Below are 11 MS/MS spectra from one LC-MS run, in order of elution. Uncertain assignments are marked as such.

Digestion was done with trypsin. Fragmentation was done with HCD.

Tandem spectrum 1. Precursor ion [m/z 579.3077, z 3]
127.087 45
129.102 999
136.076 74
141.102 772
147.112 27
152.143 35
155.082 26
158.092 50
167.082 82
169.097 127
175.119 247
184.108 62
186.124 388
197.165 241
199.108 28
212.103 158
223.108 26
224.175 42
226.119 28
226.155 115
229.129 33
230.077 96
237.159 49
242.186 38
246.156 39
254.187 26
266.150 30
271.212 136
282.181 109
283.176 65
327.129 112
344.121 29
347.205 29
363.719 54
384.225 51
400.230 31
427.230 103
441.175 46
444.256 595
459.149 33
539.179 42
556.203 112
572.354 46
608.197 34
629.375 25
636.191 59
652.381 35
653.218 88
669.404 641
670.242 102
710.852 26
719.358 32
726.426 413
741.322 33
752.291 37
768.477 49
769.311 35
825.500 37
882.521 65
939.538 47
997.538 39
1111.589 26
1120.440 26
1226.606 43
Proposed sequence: [Carbamidomethyl]-KIPNDNDNVPKPTAR
Confidence in the match: tentative
Alternative assignments: K[Carbamidomethyl]IPNDNDNVPKPTAR - doubtful
The site of the modification is ambiguous.
Identified fragments (first sequence): 141.102 = b2-H2O++ | 158.092 = y1-NH3 | 175.119 = y1 | 184.108 = int(PN-CO) | 186.124 = b1 | 199.108 = int(PT) | 212.103 = int(PN) | 226.155 = int(PK) | 229.129 = y2-NH3 | 230.077 = int(ND) | 246.156 = y2 | 271.212 = a2 | 282.181 = b2-NH3 | 327.129 = int(PND) | 344.121 = int(NDN) | 347.205 = y3 | 427.230 = y4-NH3 | 441.175 = int(PNDN) | 444.256 = y4 | 459.149 = int(NDND) | 556.203 = int(PNDND) | 572.354 = y5 | 652.381 = y6-NH3 | 669.404 = y6 | 670.242 = int(PNDNDN) | 710.852 = y13-NH3++ | 719.358 = y13++ | 768.477 = y7 | 882.521 = y8 | 997.538 = y9 | 1111.589 = y10 | 1226.606 = y11

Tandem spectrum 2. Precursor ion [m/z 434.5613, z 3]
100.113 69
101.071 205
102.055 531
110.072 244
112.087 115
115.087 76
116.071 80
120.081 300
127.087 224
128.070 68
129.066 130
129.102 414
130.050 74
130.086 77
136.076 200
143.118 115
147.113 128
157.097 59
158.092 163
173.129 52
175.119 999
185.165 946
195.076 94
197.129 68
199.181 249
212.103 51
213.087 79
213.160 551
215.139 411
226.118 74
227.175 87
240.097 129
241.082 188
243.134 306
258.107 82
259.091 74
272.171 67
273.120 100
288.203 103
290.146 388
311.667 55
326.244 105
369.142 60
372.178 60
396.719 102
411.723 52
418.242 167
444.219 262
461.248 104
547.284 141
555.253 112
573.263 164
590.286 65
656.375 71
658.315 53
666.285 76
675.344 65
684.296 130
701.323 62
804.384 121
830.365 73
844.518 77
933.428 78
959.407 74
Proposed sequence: unassigned

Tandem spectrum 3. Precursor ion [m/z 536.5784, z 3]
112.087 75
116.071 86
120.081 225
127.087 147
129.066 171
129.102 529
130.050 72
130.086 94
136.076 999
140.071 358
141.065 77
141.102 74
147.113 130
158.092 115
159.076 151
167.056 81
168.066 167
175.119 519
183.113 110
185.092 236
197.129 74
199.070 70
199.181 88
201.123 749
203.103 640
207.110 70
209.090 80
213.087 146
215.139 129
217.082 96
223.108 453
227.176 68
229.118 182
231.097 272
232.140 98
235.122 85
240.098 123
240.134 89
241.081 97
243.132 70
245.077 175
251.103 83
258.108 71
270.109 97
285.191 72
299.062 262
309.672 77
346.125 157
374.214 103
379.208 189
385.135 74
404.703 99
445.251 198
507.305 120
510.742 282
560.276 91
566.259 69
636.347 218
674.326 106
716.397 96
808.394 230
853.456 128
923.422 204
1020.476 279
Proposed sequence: TEDLEPN[Deamidated]GDEKFGR
Confidence in the match: fairly confident
Identified fragments: 112.087 = immonium R-NH3 | 120.081 = immonium F | 158.092 = y1-NH3 | 175.119 = y1 | 203.103 = a2 | 213.087 = b2-H2O | 231.097 = b2 | 232.140 = y2 | 270.109 = int(PN[Deamidated]G) | 309.672 = y5-H2O++ | 346.125 = b3 | 379.208 = y3 | 385.135 = int(PN[Deamidated]GD) | 404.703 = y7++ | 507.305 = y4 | 510.742 = y9++ | 566.259 = y10-H2O++ | 636.347 = y5 | 808.394 = y7 | 923.422 = y8 | 1020.476 = y9

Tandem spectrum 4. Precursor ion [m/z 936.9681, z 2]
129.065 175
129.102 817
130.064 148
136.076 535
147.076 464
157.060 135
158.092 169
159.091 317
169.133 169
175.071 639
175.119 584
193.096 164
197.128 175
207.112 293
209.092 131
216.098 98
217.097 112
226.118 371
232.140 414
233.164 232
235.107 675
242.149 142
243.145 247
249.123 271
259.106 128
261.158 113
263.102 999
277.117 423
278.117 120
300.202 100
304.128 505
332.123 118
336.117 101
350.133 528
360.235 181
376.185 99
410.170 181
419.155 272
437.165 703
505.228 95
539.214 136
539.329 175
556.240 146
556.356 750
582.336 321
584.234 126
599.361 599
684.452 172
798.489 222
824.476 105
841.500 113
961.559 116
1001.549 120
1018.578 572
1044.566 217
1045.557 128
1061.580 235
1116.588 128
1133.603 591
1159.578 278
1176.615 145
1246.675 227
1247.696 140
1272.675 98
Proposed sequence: no confident match

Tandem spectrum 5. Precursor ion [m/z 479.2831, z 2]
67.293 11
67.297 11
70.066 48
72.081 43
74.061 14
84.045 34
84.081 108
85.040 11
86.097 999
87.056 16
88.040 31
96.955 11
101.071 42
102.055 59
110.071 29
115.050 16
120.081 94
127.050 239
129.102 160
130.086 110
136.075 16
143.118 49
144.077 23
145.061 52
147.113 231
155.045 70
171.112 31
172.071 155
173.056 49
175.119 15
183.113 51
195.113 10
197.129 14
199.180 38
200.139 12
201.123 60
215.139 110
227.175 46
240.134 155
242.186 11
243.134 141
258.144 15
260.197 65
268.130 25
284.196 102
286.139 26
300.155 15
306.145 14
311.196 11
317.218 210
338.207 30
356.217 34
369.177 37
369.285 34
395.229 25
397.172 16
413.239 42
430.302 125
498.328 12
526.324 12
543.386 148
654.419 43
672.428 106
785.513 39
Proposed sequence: GN[Deamidated]LELLGLK
Confidence in the match: confident
Identified fragments: 84.045 = immonium E-H2O | 84.081 = immonium K-NH3 | 86.097 = immonium L/I | 102.055 = immonium E | 129.102 = y1-H2O | 130.086 = y1-NH3 | 143.118 = int(LG-CO) | 145.061 = a2 | 147.113 = y1 | 155.045 = b2-H2O | 171.112 = int(LG) | 173.056 = b2 | 199.180 = int(LL-CO) | 215.139 = int(LE-CO) | 227.175 = int(LL) | 242.186 = y2-H2O | 243.134 = int(LE) | 258.144 = a3 | 260.197 = y2 | 268.130 = b3-H2O | 284.196 = int(LLG) | 286.139 = b3 | 317.218 = y3 | 338.207 = int(LEL-H2O) | 356.217 = int(LEL) | 397.172 = b4-H2O | 413.239 = int(ELLG) | 430.302 = y4 | 543.386 = y5 | 654.419 = y6-H2O | 672.428 = y6 | 785.513 = y7

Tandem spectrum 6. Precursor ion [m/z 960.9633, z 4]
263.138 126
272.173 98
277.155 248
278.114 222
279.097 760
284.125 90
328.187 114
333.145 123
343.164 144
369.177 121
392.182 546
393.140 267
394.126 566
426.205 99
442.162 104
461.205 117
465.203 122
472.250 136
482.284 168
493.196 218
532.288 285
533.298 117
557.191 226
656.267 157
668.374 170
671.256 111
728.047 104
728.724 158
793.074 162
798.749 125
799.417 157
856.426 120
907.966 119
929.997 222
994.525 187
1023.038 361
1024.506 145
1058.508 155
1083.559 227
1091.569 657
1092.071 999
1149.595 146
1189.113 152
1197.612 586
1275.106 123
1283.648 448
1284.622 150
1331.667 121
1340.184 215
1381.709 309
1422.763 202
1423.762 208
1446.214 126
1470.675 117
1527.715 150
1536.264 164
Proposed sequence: IYDYDVYNDLGNPDHGEHLARPILGGSSTHPYPR at M+2
Confidence in the match: fairly confident
Identified fragments: 272.173 = y2 | 277.155 = b2 | 343.164 = int(NDL) | 392.182 = b3 | 393.140 = int(YND) | 394.126 = int(DYD) | 442.162 = int(YDY) | 493.196 = int(DYDV) | 532.288 = y4 | 557.191 = int(YDYD) | 728.047 = y20+++ | 798.749 = y22+++ | 929.997 = y17++ | 994.525 = y18++ | 1023.038 = y19++ | 1058.508 = y10 | 1091.569 = y20++ | 1092.071 = y20++ M+1 | 1189.113 = y22-NH3++ | 1197.612 = y22++ | 1381.709 = y13

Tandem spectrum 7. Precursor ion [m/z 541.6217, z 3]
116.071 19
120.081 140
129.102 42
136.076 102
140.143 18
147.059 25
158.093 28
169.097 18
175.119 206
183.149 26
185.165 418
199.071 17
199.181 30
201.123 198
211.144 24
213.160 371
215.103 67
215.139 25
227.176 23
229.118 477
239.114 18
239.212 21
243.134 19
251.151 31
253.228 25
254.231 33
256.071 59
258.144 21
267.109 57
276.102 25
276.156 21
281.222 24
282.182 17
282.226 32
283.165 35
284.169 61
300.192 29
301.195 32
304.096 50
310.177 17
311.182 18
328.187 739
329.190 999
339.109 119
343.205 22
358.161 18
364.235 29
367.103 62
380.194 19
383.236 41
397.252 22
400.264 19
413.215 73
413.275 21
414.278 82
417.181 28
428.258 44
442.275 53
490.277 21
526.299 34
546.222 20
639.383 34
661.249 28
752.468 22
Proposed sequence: C[Carbamidomethyl]E[Methyl]LEDPLIIIHEK
Confidence in the match: doubtful
Alternative assignments: C[Carbamidomethyl]E[Methyl]LEDPLILIHEK - doubtful
Mass alone cannot separate the I and L versions.
Identified fragments (first sequence): 129.102 = y1-H2O | 258.144 = y2-H2O | 276.102 = a2 | 276.156 = y2 | 304.096 = b2 | 413.215 = y3 | 417.181 = b3 | 526.299 = y4 | 546.222 = b4 | 639.383 = y5 | 661.249 = b5 | 752.468 = y6

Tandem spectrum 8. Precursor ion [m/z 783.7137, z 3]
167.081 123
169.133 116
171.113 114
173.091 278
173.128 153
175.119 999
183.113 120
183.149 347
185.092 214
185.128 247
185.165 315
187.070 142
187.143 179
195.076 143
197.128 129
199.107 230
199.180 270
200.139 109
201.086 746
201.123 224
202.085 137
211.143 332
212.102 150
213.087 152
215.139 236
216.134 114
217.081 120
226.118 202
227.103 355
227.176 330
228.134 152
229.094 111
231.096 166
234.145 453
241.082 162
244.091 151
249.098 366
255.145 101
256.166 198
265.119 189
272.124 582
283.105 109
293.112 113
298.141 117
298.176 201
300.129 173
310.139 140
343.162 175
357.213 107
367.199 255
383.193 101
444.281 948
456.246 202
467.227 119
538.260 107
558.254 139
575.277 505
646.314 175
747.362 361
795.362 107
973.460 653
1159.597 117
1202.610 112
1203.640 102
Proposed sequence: AEALAALNNAFNSSPETAPSTDR at M+2
Confidence in the match: fairly confident
Identified fragments: 173.091 = a2 | 175.119 = y1 | 201.086 = b2 | 256.166 = int(ALA) | 272.124 = b3 | 300.129 = int(NNA) | 367.199 = b4-H2O | 456.246 = b5 | 558.254 = y5-NH3 | 575.277 = y5 | 646.314 = y6 | 747.362 = y7 | 973.460 = y9

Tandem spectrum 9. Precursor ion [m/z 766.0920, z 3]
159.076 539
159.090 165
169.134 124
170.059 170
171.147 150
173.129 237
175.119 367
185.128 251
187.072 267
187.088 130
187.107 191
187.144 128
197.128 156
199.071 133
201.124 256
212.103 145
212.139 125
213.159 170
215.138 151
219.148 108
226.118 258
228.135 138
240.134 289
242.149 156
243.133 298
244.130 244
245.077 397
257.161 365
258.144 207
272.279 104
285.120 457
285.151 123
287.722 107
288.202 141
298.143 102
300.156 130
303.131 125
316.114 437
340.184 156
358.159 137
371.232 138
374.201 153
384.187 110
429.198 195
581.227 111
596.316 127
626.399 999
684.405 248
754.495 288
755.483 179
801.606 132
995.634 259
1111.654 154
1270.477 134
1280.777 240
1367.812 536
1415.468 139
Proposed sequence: SASGVADELVSGIDQLKPQIIR
Confidence in the match: fairly confident
Identified fragments: 159.076 = b2 | 175.119 = y1 | 226.118 = int(SGV-H2O) | 228.135 = int(GVA) | 240.134 = int(SGI-H2O) | 244.130 = int(SGV) | 258.144 = int(SGI) | 285.120 = b4-H2O | 288.202 = y2 | 303.131 = b4 | 316.114 = int(ADE) | 358.159 = int(DEL) | 384.187 = b5-H2O | 429.198 = int(ADEL) | 626.399 = y5 | 684.405 = y12++ | 754.495 = y6 | 995.634 = y8 | 1280.777 = y11 | 1367.812 = y12

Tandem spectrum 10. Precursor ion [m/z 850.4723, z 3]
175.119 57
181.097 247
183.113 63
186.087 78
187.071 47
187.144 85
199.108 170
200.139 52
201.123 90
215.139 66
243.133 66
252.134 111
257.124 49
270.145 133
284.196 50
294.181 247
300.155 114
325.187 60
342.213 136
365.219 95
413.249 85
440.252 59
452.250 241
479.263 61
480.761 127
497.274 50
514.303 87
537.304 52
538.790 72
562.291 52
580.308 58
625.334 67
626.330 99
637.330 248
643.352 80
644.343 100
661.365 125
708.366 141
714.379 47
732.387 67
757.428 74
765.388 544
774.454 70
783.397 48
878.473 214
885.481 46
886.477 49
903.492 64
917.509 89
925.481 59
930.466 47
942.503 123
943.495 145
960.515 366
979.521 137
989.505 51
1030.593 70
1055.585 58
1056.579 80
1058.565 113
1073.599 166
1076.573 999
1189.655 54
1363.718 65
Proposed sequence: [Carbamyl]-LGKATFLEGIISSLPTLGAGQSAFK
Confidence in the match: leaning
Alternative assignments: LGK[Carbamyl]ATFLEGIISSLPTLGAGQSAFK - doubtful
The site of the modification is ambiguous.
Identified fragments (first sequence): 181.097 = int(PT-H2O) | 183.113 = y3++ | 186.087 = int(GQ) | 187.071 = int(EG) | 187.144 = int(TL-CO) | 199.108 = int(PT) | 200.139 = int(KA) | 201.123 = int(IS) | 215.139 = int(TL) | 243.133 = int(LE) | 257.124 = int(AGQ) | 284.196 = int(GII) | 294.181 = y2 | 300.155 = int(LEG) | 325.187 = b3-NH3 | 342.213 = b3 | 365.219 = y3 | 413.249 = b4 | 440.252 = int(PTLGA) | 452.250 = y4 | 480.761 = b9++ | 497.274 = b5-NH3 | 514.303 = b5 | 537.304 = b10++ | 538.790 = y11++ | 580.308 = y5 | 637.330 = y6 | 643.352 = b6-H2O | 644.343 = b6-NH3 | 661.365 = b6 | 708.366 = y7 | 757.428 = b7-NH3 | 765.388 = y8 | 774.454 = b7 | 878.473 = y9 | 885.481 = b8-H2O | 886.477 = b8-H2O M+1 | 903.492 = b8 | 942.503 = b9-H2O | 943.495 = b9-NH3 | 960.515 = b9 | 979.521 = y10 | 1055.585 = b10-H2O | 1056.579 = b10-NH3 | 1058.565 = y11-H2O | 1073.599 = b10 | 1076.573 = y11 | 1189.655 = y12 | 1363.718 = y14

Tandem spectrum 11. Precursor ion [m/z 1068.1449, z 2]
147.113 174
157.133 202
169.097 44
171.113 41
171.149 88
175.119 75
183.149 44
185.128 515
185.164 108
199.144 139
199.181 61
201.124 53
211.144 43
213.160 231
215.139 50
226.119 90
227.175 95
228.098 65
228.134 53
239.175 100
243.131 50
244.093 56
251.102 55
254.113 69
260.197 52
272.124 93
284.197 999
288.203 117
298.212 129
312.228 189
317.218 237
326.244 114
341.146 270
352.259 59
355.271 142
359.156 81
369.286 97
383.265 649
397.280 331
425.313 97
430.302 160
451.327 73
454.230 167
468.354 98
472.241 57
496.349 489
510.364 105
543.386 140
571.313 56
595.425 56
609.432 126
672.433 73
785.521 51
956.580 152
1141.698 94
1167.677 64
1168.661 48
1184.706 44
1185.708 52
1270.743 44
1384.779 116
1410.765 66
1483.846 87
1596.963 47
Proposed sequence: no reliable match